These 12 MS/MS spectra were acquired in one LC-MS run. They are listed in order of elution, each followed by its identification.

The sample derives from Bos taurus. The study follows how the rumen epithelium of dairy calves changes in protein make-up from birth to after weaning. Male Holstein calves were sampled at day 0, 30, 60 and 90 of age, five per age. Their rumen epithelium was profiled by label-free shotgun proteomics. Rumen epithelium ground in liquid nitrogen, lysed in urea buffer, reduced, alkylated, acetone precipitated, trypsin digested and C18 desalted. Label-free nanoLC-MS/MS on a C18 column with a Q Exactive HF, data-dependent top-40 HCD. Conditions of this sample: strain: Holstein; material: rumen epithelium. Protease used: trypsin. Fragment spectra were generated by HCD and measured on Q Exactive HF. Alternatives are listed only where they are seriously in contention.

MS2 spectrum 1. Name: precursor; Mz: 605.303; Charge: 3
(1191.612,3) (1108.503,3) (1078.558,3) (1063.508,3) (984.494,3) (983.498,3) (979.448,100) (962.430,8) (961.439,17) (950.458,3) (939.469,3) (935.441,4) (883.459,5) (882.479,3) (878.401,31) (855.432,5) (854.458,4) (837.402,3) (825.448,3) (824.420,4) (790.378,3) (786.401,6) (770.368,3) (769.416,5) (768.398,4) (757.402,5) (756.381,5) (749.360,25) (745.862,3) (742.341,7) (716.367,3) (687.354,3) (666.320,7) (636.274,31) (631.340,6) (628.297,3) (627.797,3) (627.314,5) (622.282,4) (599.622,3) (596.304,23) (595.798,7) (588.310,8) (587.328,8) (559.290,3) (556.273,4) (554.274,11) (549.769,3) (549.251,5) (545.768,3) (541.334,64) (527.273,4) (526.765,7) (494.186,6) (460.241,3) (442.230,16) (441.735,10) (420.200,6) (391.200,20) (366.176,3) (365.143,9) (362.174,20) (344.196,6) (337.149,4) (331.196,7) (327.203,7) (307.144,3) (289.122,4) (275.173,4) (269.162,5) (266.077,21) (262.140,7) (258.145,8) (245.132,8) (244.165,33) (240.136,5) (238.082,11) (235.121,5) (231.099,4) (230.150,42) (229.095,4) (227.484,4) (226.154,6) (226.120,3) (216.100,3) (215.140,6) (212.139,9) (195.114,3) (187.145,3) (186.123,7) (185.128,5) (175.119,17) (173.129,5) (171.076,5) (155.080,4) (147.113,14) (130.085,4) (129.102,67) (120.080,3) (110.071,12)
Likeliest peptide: EHVEKPGNVHQHFQK - 0.90
Formula: C80H120N26O23 | Source protein: Serpin domain-containing protein (LOC786410, F1MMS7) | Species: Bos taurus | Order not fixed by the main ion series: E1-V3, E4-K5, P6-V9, H12-F13
Fragment ions: 110.071: imm. H, 120.080: imm. F, 129.102: y(1)-18, 130.085: y(1)-17, 147.113: y(1), 258.145: y(2)-17, 275.173: y(2), 366.176: b(3), 559.290: y(4), 596.304: y(10)^2, 599.622: parent-17^3, 687.354: y(5), 716.367: y(12)-17^2, 770.368: b(13)^2, 824.420: y(6), 1191.612: y(10)

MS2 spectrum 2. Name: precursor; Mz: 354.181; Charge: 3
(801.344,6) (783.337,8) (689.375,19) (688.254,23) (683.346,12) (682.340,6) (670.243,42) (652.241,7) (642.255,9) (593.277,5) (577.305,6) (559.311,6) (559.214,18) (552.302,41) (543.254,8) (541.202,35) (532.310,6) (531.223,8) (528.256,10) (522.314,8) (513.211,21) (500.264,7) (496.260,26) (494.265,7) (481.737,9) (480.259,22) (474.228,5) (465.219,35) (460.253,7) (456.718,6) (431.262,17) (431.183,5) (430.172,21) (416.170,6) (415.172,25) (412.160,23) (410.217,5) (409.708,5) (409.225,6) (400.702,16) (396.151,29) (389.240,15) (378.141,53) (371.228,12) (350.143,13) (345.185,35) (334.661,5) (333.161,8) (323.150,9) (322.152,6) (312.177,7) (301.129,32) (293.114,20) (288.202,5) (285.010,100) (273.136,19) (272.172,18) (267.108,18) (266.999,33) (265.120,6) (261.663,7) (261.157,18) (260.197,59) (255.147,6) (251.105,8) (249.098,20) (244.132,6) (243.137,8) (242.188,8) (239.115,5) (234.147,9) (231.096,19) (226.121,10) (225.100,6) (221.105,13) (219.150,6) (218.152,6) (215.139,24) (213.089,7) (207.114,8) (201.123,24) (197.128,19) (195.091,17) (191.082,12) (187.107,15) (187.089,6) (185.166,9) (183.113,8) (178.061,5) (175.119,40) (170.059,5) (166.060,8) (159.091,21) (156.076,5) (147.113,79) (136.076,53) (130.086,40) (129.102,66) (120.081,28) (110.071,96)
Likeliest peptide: LEEHYELK - 0.99
Formula: C48H73N11O16 | Order not fixed by the main ion series: none
Fragment ions: 110.071: imm. H, 129.102: y(1)-18, 130.086: y(1)-17, 136.076: imm. Y, 147.113: y(1), 215.139: a(2), 242.188: y(2)-18, 243.137: b(2), 260.197: y(2), 345.185: y(5)^2, 371.228: y(3)-18, 378.141: internal-EEH-18, 389.240: y(3), 396.151: internal-EEH, 400.702: y(6)-18^2, 409.708: y(6)^2, 412.160: internal-EHY-18, 430.172: internal-EHY, 465.219: y(7)-18^2, 474.228: y(7)^2, 543.254: internal-HYEL, 552.302: y(4), 559.214: internal-EEHY, 783.337: b(6)-18, 801.344: b(6)

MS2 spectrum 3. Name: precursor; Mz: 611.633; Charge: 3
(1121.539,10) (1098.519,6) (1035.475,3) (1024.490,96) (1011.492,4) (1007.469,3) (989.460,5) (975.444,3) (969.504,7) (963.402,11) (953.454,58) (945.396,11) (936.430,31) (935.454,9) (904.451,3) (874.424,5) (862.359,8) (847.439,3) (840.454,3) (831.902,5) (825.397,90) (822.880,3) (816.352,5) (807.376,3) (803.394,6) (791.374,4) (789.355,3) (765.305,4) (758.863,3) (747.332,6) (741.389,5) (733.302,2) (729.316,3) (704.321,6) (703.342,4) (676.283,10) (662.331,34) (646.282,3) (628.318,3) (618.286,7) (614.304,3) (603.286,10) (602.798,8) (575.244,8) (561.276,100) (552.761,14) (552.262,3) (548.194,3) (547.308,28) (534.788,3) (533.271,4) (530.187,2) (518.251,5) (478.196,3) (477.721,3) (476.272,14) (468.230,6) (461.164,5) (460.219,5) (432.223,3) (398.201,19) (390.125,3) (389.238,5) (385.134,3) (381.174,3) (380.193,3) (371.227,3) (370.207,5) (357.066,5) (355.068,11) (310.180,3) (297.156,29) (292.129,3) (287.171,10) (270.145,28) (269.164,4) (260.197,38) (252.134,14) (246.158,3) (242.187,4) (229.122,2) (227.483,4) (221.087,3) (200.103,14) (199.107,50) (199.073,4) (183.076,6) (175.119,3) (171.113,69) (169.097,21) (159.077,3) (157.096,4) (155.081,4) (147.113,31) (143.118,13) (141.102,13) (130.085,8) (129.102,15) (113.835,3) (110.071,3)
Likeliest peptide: GIEQAVHSHAVAEEEAR - 0.90
Formula: C76H121N25O28 | Source protein: MICOS complex subunit MIC60 (IMMT, A7E3V3) | Species: Bos taurus | Order not fixed by the main ion series: G1-I2, E3-Q4, A5-V6, A12-E15
Fragment ions: 110.071: imm. H, 143.118: a(2), 171.113: b(2), 175.119: y(1), 246.158: y(2), 618.286: y(11)^2, 703.342: y(13)^2, 704.321: y(6), 758.863: y(14)-17^2, 803.394: y(7), 822.880: y(15)-18^2, 831.902: y(15)^2, 874.424: y(8), 1011.492: y(9), 1098.519: y(10)
Likely co-fragmented peptide: TPAQYDASELK [z=2] - 147.113: y(1), 199.107: b(2), 260.197: y(2), 270.145: b(3), 389.238: y(3), 398.201: b(4), 476.272: y(4), 547.308: y(5), 662.331: y(6), 747.332: b(7), 825.397: y(7), 953.454: y(8), 963.402: b(9), 1024.490: y(9)

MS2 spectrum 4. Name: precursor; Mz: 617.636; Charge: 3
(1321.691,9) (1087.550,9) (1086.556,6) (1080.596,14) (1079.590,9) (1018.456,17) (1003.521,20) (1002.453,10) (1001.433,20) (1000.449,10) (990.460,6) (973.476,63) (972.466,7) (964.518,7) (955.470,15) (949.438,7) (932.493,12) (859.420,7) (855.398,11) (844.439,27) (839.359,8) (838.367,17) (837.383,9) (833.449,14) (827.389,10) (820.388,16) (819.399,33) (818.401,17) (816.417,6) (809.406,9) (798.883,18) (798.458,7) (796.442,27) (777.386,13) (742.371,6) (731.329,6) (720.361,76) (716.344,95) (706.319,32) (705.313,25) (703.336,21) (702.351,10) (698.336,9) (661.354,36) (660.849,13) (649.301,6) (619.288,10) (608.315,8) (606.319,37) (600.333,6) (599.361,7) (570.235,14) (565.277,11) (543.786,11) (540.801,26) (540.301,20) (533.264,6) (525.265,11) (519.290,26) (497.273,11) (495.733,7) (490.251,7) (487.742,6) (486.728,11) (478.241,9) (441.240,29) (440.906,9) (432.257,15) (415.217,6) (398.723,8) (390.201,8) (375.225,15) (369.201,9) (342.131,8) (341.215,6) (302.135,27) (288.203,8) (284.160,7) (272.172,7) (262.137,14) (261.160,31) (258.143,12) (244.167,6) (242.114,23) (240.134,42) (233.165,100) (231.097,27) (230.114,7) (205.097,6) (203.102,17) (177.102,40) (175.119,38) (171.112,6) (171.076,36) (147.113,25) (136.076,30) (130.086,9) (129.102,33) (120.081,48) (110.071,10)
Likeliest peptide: QSLTHGSSGYINSSGSLR - 0.99
Formula: C76H123N25O29 | Source protein: Collagen alpha-1(XVII) chain (COL17A1, A6QPB3) | Species: Bos taurus | Order not fixed by the main ion series: Q1-S2, L3-G9, G15-S16
Fragment ions: 110.071: imm. H, 136.076: imm. Y, 175.119: y(1), 240.134: internal-GSL-18, 258.143: internal-GSL, 288.203: y(2), 432.257: y(4), 490.251: y(9)-17^2, 519.290: y(5), 606.319: y(6), 702.351: y(7)-18, 703.336: y(7)-17, 720.361: y(7), 809.406: y(16)-18^2, 816.417: y(8)-17, 818.401: y(16)^2, 833.449: y(8), 837.383: b(9)-18, 838.367: b(9)-17, 855.398: b(9), 990.460: a(10), 1000.449: b(10)-18, 1001.433: b(10)-17, 1018.456: b(10)

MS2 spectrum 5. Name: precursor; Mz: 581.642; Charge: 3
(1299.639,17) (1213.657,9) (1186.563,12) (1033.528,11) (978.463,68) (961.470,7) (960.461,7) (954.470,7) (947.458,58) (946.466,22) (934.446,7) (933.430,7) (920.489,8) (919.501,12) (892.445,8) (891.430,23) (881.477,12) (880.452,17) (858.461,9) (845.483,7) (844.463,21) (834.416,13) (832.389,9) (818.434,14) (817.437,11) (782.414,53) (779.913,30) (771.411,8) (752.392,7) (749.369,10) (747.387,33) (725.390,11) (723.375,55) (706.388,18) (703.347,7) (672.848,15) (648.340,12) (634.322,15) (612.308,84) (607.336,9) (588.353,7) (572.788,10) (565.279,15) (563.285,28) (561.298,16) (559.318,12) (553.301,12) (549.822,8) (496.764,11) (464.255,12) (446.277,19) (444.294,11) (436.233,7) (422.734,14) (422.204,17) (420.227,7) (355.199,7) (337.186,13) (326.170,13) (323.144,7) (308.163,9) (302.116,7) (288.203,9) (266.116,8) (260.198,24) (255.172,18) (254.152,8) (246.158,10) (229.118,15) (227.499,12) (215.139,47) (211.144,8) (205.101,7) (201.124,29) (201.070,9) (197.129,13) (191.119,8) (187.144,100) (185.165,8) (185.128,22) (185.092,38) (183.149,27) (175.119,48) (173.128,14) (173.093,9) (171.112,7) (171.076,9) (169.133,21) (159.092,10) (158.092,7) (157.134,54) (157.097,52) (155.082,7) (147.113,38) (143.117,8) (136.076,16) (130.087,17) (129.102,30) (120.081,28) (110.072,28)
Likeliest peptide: SPLTMDQIRPNTELK - 0.99
Formula: C74H127N21O25S | Source protein: Ubiquitin conjugation factor E4 A (UBE4A, A5PKG6) | Species: Bos taurus | Order not fixed by the main ion series: S1-P2, Q7-E13
Fragment ions: 129.102: y(1)-18, 130.087: y(1)-17, 147.113: y(1), 157.097: a(2), 185.092: b(2), 260.198: y(2), 549.822: y(9)^2, 561.298: b(10)-18^2, 607.336: y(10)^2, 672.848: y(11)^2, 723.375: y(12)^2, 771.411: y(13)-17^2, 779.913: y(13)^2, 1213.657: y(10)

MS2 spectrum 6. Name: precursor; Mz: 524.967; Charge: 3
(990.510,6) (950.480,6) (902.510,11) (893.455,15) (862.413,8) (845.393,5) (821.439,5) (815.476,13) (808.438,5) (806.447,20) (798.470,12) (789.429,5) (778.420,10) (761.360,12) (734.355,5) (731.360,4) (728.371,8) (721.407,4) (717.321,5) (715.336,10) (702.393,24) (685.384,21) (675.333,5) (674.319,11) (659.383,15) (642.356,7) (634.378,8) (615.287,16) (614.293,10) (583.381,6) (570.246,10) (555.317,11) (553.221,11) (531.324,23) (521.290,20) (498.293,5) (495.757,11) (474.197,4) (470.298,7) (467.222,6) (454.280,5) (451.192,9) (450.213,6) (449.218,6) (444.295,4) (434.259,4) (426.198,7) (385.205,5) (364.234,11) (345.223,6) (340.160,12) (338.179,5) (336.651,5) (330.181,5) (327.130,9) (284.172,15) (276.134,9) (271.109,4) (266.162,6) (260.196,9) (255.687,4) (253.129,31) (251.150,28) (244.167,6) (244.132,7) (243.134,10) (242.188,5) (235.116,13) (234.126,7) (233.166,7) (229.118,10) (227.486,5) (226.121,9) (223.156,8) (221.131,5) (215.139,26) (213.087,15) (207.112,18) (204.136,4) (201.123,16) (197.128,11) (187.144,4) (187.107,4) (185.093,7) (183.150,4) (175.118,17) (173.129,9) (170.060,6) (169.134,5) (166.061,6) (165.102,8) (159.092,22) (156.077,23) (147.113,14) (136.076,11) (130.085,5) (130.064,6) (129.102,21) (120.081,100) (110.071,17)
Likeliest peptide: IKDLLPDGSLSSSIK - 0.90
Formula: C69H121N17O24 | Order not fixed by the main ion series: I1-K2, D3-L4
Fragment ions: 129.102: y(1)-18, 130.085: y(1)-17, 147.113: y(1), 242.188: b(2), 260.196: y(2), 434.259: y(4), 470.298: b(4), 495.757: y(10)^2, 521.290: y(5), 583.381: b(5), 634.378: y(6), 721.407: y(7), 778.420: y(8), 893.455: y(9), 990.510: y(10)
Likely co-fragmented peptide: ELFQSVGIR [z=2] - 175.118: y(1), 243.134: b(2), 345.223: y(3), 444.295: y(4), 531.324: y(5), 659.383: y(6), 806.447: y(7)

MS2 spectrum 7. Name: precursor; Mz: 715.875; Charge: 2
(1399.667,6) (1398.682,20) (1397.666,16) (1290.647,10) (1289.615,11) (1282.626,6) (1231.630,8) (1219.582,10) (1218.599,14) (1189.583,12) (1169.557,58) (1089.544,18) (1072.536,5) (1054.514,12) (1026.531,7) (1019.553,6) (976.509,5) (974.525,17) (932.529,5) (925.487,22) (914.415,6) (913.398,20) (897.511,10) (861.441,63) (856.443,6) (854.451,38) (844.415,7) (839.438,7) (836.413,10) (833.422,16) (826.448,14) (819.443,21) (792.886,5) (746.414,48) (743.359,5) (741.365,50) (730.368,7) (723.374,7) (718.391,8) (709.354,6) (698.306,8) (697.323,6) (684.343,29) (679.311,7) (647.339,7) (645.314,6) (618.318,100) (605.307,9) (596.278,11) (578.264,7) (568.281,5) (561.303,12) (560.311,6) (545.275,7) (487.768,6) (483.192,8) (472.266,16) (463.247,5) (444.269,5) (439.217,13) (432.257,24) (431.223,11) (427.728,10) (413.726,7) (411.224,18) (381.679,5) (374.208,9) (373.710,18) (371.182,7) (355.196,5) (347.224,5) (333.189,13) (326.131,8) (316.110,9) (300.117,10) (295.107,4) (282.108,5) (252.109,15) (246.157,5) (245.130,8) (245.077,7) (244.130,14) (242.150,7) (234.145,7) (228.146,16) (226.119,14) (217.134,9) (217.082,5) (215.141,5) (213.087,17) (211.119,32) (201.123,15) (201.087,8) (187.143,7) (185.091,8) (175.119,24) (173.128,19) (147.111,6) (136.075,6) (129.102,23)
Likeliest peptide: LQNEIWSQVSAR - 0.90
Formula: C62H99N19O20 | Source protein: Collagen alpha-5(VI) chain (COL6A5, A0A3Q1LXW3) | Species: Bos taurus | Order not fixed by the main ion series: L1-Q2, N3-I5
Fragment ions: 175.119: y(1), 228.146: y(2)-18, 242.150: b(2), 246.157: y(2), 333.189: y(3), 432.257: y(4), 560.311: y(5), 647.339: y(6), 833.422: y(7), 1189.583: y(10)

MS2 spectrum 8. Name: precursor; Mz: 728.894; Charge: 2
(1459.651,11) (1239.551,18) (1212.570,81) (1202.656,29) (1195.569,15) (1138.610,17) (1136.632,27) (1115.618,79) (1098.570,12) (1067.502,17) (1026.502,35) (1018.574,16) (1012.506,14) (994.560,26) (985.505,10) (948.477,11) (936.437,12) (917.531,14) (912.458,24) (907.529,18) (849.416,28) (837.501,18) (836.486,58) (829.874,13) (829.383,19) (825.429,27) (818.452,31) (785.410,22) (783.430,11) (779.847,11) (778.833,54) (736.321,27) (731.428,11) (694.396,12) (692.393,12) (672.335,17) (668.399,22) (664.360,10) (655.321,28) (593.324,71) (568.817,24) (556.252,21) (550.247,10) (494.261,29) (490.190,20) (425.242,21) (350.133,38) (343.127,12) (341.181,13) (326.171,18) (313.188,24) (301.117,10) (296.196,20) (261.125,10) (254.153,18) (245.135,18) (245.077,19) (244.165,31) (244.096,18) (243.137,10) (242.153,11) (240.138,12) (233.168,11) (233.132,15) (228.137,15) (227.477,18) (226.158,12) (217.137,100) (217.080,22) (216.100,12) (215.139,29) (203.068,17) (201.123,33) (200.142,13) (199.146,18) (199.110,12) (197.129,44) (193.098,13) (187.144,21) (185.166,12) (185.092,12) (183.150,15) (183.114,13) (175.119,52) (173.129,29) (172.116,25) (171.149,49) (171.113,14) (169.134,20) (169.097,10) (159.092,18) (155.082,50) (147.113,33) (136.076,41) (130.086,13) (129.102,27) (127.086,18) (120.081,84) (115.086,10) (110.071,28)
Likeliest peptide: SDFLSAPAPEVVPK - 0.90
Formula: C67H105N15O21 | Source protein: Transforming acidic coiled-coil containing protein 2 (TACC2, A0A3Q1N9Q2) | Species: Bos taurus | Order not fixed by the main ion series: S1-D2, P7-A8, P9-V12
Fragment ions: 120.081: imm. F, 129.102: y(1)-18, 130.086: y(1)-17, 147.113: y(1), 203.068: b(2), 244.165: y(2), 350.133: b(3), 550.247: b(5), 668.399: y(6), 836.486: y(8), 907.529: y(9), 994.560: y(10)

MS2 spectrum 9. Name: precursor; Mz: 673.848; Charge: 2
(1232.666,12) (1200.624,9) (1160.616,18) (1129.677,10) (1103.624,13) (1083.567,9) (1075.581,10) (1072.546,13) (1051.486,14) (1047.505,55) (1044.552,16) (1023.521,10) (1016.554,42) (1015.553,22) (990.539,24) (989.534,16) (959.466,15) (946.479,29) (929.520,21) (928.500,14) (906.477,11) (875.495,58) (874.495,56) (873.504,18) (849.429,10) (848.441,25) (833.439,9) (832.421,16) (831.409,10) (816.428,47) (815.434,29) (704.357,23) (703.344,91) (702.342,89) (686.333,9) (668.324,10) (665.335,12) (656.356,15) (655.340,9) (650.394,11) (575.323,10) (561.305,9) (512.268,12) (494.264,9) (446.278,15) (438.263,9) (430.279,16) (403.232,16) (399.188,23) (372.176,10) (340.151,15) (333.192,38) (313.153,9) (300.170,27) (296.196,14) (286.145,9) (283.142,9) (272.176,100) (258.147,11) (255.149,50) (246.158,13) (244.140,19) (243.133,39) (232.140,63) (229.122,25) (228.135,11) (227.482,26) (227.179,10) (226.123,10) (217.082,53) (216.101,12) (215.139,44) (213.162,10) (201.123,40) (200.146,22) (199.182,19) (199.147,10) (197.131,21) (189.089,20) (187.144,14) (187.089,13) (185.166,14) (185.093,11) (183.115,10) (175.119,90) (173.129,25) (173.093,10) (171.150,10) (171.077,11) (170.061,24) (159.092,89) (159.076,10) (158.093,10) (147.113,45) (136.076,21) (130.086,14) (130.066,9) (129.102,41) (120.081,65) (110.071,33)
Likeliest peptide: WLTNQEEIWK - 0.90
Formula: C63H91N15O18 | Source protein: Nesprin-2 (SYNE2, F1MF78) | Species: Bos taurus | Order not fixed by the main ion series: none
Fragment ions: 129.102: y(1)-18, 130.086: y(1)-17, 147.113: y(1), 159.092: imm. W, 272.176: a(2), 300.170: b(2), 333.192: y(2), 372.176: internal-EEI, 446.278: y(3), 575.323: y(4), 665.335: parent-17^2, 704.357: y(5), 832.421: y(6), 946.479: y(7), 1047.505: y(8), 1160.616: y(9)

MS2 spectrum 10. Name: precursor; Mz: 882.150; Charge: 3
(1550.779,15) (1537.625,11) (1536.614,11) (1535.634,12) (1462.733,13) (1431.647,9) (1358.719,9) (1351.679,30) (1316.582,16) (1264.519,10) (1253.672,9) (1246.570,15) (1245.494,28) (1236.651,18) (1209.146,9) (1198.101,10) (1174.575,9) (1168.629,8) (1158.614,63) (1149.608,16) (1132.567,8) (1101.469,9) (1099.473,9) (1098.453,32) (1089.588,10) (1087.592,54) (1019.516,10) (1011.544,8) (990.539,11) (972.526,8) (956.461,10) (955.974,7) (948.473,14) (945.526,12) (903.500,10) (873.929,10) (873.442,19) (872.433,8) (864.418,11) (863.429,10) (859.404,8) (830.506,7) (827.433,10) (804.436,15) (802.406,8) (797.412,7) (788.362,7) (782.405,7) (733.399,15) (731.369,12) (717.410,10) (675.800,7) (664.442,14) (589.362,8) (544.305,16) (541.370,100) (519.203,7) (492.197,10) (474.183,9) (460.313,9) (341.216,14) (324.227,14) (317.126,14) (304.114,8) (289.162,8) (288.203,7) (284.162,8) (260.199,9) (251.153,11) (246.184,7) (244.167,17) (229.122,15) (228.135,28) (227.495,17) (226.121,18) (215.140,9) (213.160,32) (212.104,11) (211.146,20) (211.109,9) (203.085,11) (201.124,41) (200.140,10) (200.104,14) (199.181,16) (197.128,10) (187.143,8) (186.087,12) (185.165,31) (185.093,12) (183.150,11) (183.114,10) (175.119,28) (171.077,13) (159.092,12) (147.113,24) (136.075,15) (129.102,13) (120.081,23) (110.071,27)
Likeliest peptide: EVANAVVHPLGQALGTPSVAGSESLLK - 0.90
Formula: C116H194N32O38 | Source protein: Ral GTPase activating protein non-catalytic subunit beta (RALGAPB, A0A3Q1MVU0) | Species: Bos taurus | Order not fixed by the main ion series: E1-V2, A3-G11, Q12-P17, G21-S22
Fragment ions: 110.071: imm. H, 129.102: y(1)-18, 147.113: y(1), 187.143: y(3)^2, 201.124: a(2), 211.109: b(2)-18, 229.122: b(2), 260.199: y(2), 460.313: y(4), 544.305: b(11)^2, 589.362: y(5), 733.399: y(7), 802.406: b(8)-18, 804.436: y(8), 903.500: y(9), 972.526: y(10)-18, 990.539: y(10), 1087.592: b(11)

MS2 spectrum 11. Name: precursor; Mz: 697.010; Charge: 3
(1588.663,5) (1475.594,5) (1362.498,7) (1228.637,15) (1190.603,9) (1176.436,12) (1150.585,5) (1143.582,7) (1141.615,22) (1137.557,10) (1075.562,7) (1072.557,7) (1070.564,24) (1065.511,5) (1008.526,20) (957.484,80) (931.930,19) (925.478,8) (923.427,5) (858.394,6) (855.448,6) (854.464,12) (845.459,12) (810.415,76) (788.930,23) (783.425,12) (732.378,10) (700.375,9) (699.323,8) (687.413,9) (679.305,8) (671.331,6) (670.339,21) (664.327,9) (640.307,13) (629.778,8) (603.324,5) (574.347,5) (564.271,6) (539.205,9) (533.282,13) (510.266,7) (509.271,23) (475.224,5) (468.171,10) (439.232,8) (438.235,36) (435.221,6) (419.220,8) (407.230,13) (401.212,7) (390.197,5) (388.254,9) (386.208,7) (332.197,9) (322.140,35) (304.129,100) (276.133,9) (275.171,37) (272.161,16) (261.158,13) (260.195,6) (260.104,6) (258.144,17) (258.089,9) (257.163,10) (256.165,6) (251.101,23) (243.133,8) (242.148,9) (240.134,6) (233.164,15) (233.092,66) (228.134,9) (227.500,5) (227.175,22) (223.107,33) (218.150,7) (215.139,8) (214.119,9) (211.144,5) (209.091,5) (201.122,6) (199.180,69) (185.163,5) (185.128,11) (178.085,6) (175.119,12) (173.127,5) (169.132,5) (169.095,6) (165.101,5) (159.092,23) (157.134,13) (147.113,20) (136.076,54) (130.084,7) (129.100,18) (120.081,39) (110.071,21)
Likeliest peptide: LIFSGDEHDSSVDWLLQK - 0.99
Formula: C94H141N23O31 | Source protein: Sad1 and UNC84 domain containing 1 (SUN1, A0AAA9TPL0) | Species: Bos taurus | Order not fixed by the main ion series: S4-E7, S10-D13
Fragment ions: 110.071: imm. H, 120.081: imm. F, 129.100: y(1)-18, 130.084: y(1)-17, 147.113: y(1), 159.092: imm. W, 199.180: a(2), 227.175: b(2), 257.163: y(2)-18, 258.144: y(2)-17, 275.171: y(2), 388.254: y(3), 664.327: y(11)^2, 687.413: y(5), 858.394: y(15)^2, 923.427: y(16)-17^2, 931.930: y(16)^2, 1075.562: y(9), 1190.603: y(10), 1588.663: b(14)
Likely co-fragmented peptide: YSALFLGMAYGAK [z=2] - 218.150: y(2), 251.101: b(2), 322.140: b(3), 435.221: b(4), 438.235: y(4), 509.271: y(5), 640.307: y(6), 810.415: y(8), 957.484: y(9), 1070.564: y(10), 1228.637: y(12)

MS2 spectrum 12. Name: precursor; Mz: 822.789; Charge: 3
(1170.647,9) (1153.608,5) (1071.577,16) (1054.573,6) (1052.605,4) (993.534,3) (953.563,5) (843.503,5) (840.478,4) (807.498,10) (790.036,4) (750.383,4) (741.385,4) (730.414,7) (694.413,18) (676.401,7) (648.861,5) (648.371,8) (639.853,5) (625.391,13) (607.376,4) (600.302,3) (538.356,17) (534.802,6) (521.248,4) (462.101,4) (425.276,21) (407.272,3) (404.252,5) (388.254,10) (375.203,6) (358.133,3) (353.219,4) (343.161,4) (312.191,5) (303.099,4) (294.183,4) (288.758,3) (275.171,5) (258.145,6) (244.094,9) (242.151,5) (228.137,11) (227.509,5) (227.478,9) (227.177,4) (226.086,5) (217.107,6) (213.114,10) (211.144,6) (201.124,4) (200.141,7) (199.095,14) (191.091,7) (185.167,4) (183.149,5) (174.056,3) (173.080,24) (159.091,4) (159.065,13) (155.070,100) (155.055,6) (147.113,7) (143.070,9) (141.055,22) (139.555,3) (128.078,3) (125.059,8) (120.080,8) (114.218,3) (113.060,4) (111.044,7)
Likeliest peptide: NLFPQNSLNSSVLVLVNAVYFK - 0.90
Formula: C115H180N28O32 | Order not fixed by the main ion series: N1-L2, P4-Q5, N6-S10, S11-L13, L15-V16, N17-Y20
Fragment ions: 120.080: imm. F, 147.113: y(1), 200.141: a(2), 228.137: b(2), 294.183: y(2), 375.203: b(3), 600.302: b(5), 676.401: y(12)^2, 741.385: y(6), 953.563: y(8), 1052.605: y(9)